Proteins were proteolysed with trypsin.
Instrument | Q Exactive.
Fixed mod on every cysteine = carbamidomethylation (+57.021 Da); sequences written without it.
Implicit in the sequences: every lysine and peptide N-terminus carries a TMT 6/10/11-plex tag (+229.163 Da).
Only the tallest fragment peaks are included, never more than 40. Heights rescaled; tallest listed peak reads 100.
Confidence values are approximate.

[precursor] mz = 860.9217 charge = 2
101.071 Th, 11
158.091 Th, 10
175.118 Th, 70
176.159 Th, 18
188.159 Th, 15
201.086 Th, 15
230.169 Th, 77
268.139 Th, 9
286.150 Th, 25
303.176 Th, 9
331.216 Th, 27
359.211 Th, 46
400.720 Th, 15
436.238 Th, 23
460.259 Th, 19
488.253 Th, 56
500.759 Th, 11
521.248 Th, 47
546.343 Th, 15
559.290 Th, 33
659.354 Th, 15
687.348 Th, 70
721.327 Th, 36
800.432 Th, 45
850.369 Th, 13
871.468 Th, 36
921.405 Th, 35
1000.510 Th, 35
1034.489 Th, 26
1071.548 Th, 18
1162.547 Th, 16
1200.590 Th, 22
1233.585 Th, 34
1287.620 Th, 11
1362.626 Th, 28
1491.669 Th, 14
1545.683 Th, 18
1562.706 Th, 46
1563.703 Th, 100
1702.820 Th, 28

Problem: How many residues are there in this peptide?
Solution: Its length is 13 residues.

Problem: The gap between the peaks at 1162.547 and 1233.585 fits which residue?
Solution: The separation is 71.038, consistent with alanine (A) at residue mass 71.037.

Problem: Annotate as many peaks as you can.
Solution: 175.118 -> y1; 303.176 -> y2; 521.248 -> y4; 721.327 -> y6; 850.369 -> y7; 921.405 -> y8; 1034.489 -> y9; 1162.547 -> y10; 1233.585 -> y11; 1362.626 -> y12; 359.211 -> b1; 488.253 -> b2; 559.290 -> b3; 687.348 -> b4; 800.432 -> b5; 871.468 -> b6; 1000.510 -> b7; 1071.548 -> b8; 1200.590 -> b9; 1287.620 -> b10; 158.091 -> y1-NH3; 286.150 -> y2-NH3; 331.216 -> a1; 460.259 -> a2; 659.354 -> a4; 201.086 -> int EA; 101.071 -> immonium Q; 230.169 -> tag ion

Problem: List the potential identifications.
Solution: {"EEAQLAEAESMQR": 0.99}

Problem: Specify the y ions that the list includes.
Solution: y1, y2, y4, y6, y7, y8, y9, y10, y11 and y12.

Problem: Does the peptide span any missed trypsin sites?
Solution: The peptide contains none.

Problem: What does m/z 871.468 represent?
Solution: m/z 871.468 represents b6, namely the first 6 residues (EEAQLA), charge 1+.